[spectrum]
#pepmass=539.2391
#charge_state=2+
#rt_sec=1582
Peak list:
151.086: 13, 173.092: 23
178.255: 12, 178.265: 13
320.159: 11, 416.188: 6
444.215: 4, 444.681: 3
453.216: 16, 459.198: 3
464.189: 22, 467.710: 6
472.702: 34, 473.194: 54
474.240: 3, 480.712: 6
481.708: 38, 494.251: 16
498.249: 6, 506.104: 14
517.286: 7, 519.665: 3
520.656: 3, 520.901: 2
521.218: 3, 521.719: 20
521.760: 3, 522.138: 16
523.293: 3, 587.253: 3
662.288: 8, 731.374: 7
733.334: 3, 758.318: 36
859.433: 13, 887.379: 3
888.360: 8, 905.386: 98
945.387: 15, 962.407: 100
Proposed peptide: GDSRGGGGNFGP [0.99]
Chemical formula: C43H64N16O17; Calculated monoisotopic mass: 1076.4635 Da; Matched intensity: 69%; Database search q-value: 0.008; From protein: Heterogeneous nuclear ribonucleoproteins A2/B1 (HNRNPA2B1, P22626); Protein positions: 210-221; Protein's organism: Homo sapiens; Neutral mass: 1076.464 Da; Stretches of unproven order: G1-D2, S3-R4, G8-N9
Peaks accounted for:
y2	173.092
y3	320.159
b4	416.188
b10-NH3++	444.681
y10++	453.216
b11-H2O++	472.702
b11-NH3++	473.194
b11++	481.708
b7	587.253
y8	662.288
b9	758.318
b10-H2O	887.379
b10-NH3	888.360
b10	905.386
b11-NH3	945.387
b11	962.407

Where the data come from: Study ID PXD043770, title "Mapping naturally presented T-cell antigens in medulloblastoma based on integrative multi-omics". The origin of the sample is Homo sapiens. Recorded for this sample: material: brain tumor tissue; clinical group: medulloblastoma; extract: HLA class I immunoprecipitation (W6/32). No enzymatic digestion preceded the measurement of these peptides. The instrument was Orbitrap Fusion Lumos, and the fragmentation method was CID.